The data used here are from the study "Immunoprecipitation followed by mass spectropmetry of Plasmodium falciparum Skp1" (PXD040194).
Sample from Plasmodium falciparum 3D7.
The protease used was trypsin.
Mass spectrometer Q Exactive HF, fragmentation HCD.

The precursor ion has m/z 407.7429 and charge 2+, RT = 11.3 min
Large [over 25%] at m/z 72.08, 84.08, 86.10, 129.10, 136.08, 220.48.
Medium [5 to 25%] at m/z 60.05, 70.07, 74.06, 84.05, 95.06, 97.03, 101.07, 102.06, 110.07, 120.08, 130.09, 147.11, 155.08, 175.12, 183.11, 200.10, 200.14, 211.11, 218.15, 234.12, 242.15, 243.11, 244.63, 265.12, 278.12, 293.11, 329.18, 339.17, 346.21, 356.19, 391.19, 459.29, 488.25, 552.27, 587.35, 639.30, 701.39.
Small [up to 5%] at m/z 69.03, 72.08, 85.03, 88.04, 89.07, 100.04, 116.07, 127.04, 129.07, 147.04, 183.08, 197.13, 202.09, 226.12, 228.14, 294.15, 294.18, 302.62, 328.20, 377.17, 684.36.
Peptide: LNQLQAK
Posterior probability: 99%
PTMs: none
Formula: C35H63N11O11
Matched intensity: 46%
Backbone bonds with an ion: 6 of 6
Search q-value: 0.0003
Measured neutral mass: 813.471 Da
Residues whose order the peaks leave open: none
Interpreted peaks:
84.05	immonium Q-NH3
84.08	immonium K-NH3
86.10	immonium L/I
101.07	immonium Q
129.10	y1-H2O
130.09	y1-NH3
147.11	y1
200.14	a2
211.11	b2-NH3
218.15	y2
228.14	b2
294.18	y5(2+)
328.20	a3
329.18	y3-NH3
339.17	b3-NH3
346.21	y3
356.19	b3
459.29	y4
587.35	y5
684.36	y6-NH3
701.39	y6